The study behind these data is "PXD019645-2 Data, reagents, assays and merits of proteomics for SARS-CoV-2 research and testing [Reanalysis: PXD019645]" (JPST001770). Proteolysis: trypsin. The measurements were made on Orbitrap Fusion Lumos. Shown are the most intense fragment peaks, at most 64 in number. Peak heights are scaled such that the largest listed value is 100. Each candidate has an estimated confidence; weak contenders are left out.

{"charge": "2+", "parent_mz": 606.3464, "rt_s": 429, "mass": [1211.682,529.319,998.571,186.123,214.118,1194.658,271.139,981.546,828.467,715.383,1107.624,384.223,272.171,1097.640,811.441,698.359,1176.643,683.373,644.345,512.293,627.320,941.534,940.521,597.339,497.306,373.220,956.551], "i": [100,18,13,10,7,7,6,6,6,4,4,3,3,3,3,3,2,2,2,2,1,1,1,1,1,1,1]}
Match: NVGLLADTRPR 0.99
PTMs: none
Elemental formula: C51H90N18O16
Error: +0.0 ppm
Intensity explained: 93%
Neutral mass: 1210.678 Da
Peaks accounted for:
precursor: 1211.682
y4: 529.319
y9: 998.571
a2: 186.123
b2: 214.118
b3: 271.139
y9-NH3: 981.546
y7: 828.467
y6: 715.383
b4: 384.223
y2: 272.171
y10: 1097.640
y7-NH3: 811.441
y6-NH3: 698.359
b7: 683.373
y5: 644.345
y4-NH3: 512.293
y5-NH3: 627.320
b9: 940.521
precursor-H2O(2+): 597.339
b5: 497.306